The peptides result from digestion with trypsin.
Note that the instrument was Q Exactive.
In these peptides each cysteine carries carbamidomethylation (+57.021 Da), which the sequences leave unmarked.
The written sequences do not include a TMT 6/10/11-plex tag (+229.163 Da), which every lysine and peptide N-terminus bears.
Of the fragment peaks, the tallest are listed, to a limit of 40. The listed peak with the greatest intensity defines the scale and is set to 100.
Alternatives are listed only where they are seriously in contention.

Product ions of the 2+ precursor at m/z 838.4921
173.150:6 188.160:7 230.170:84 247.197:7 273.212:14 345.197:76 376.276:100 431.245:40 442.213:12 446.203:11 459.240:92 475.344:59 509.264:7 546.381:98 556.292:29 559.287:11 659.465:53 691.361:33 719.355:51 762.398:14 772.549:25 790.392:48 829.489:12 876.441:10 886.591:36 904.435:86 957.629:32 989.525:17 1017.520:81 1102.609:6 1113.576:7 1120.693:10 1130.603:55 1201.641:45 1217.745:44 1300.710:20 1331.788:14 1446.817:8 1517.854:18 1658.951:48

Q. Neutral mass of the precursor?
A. The neutral mass is 1674.970 Da, from (m/z − 1.00728) × 2.

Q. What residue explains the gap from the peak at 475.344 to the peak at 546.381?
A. The difference is 71.037, which corresponds to alanine (A), residue mass 71.037.

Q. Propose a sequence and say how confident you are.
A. DNPYANLIAVK (confidence 0.99)

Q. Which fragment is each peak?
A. 230.17 = tag ion | 345.20 = b1 | 376.28 = y1 | 431.25 = a2 | 442.21 = b2-NH3 | 446.20 = int(NPYA) | 459.24 = b2 | 475.34 = y2 | 546.38 = y3 | 556.29 = b3 | 559.29 = int(PYANL) | 659.47 = y4 | 691.36 = a4 | 719.36 = b4 | 762.40 = a5 | 772.55 = y5 | 790.39 = b5 | 829.49 = precursor-H2O 2+ | 876.44 = a6 | 886.59 = y6 | 904.44 = b6 | 957.63 = y7 | 989.53 = a7 | 1017.52 = b7 | 1102.61 = a8 | 1113.58 = b8-NH3 | 1120.69 = y8 | 1130.60 = b8 | 1201.64 = b9 | 1217.75 = y9 | 1300.71 = b10 | 1331.79 = y10